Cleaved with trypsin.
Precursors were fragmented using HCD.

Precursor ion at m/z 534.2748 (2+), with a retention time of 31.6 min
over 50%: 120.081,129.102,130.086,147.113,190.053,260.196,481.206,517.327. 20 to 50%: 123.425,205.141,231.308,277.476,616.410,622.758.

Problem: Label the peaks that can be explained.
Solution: y1-H2O = 129.102; b1 = 190.053; F immonium = 120.081; y1-NH3 = 130.086; y2 = 260.196; y1 = 147.113

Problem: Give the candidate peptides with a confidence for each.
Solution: [Acetyl]-M[Oxidation]DFVKELK
Probability: 99%
Next best: none in contention